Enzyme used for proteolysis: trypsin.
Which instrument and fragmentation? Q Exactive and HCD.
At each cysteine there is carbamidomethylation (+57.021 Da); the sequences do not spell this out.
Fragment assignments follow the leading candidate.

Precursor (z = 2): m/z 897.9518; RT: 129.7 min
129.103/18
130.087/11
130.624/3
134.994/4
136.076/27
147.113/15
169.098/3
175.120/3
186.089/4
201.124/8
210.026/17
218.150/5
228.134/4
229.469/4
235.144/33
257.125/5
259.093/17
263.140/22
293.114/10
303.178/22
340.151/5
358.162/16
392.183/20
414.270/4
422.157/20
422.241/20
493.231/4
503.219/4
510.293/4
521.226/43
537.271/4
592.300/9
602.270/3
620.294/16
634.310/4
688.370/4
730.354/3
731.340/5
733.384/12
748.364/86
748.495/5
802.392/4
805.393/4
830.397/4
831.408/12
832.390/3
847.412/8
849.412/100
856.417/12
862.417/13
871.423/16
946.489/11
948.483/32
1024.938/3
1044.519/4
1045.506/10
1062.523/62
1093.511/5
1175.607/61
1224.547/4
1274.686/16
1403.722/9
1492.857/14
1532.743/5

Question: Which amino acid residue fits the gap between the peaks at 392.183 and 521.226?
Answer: The difference is 129.043, which corresponds to glutamate (E), residue mass 129.043.

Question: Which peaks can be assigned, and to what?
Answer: 147.113 = y1; 218.150 = y2; 422.241 = y4; 537.271 = y5; 748.364 = y7; 849.412 = y8; 948.483 = y9; 1062.523 = y10; 1175.607 = y11; 1274.686 = y12; 1403.722 = y13; 263.140 = b2; 392.183 = b3; 521.226 = b4; 620.294 = b5; 733.384 = b6; 946.489 = b8; 129.103 = y1-H2O; 130.087 = y1-NH3; 201.124 = y2-NH3; 730.354 = y7-H2O; 731.340 = y7-NH3; 831.408 = y8-H2O; 832.390 = y8-NH3; 1044.519 = y10-H2O; 1045.506 = y10-NH3; 503.219 = b4-H2O; 830.397 = b7-NH3; 235.144 = a2; 493.231 = a4; 592.300 = a5; 228.134 = LN internal; 259.093 = EE internal; 293.114 = YE internal; 340.151 = EEV-H2O internal; 358.162 = EEV internal; 422.157 = YEE internal; 136.076 = immonium Y

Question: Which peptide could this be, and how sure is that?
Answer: VYEEVLNVTPNDGFAK
Reliability: confident
Other possibilities: n/a